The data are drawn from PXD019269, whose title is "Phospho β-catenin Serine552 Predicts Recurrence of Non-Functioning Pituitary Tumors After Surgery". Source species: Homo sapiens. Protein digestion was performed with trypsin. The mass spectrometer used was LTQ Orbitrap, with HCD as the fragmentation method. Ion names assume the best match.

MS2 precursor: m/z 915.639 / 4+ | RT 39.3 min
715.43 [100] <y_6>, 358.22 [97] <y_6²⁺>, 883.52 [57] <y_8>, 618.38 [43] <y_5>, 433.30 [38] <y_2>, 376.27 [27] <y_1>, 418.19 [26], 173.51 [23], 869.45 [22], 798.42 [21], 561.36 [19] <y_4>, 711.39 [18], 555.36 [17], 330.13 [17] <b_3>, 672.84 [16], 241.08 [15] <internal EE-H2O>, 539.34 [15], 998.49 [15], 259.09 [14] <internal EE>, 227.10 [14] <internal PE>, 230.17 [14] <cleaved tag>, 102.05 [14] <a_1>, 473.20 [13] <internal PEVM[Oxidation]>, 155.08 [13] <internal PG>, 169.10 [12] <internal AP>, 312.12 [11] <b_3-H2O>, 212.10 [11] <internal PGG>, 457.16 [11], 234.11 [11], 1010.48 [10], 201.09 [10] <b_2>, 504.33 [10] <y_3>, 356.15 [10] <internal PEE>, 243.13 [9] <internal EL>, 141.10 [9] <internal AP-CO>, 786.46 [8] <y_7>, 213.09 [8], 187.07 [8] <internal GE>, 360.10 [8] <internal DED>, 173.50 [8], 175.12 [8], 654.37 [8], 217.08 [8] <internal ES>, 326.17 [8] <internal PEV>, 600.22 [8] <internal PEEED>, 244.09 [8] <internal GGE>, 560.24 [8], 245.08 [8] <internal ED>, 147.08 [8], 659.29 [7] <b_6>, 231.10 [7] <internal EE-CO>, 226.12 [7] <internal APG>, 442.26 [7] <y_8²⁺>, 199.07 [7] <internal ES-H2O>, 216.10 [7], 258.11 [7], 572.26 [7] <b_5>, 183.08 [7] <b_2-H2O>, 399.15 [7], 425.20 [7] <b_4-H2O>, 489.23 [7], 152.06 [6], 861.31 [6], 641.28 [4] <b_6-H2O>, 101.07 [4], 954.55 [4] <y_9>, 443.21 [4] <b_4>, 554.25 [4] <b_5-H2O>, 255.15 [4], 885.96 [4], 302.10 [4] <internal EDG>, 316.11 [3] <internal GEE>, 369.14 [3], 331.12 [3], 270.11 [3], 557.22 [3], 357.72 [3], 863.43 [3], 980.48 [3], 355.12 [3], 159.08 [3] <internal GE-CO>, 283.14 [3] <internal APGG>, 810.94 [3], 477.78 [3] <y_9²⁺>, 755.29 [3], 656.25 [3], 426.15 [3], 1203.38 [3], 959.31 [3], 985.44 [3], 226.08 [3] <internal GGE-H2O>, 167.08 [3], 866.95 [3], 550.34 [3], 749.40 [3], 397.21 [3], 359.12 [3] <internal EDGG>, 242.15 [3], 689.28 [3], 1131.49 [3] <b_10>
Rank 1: EAELESPEVM[Oxidation]PEEEDEDDEDGGEEAPAPGGAGK[TMT6plex] - 0.75 or EAELESP[Oxidation]EVMPEEEDEDDEDGGEEAPAPGGAGK[TMT6plex] - 0.10
The doubt is over which residue is modified.
Protein match: SURP and G-patch domain-containing protein 2 (SUGP2, Q8IX01)
Residues: 882-914
Observed mass: 3658.527 Da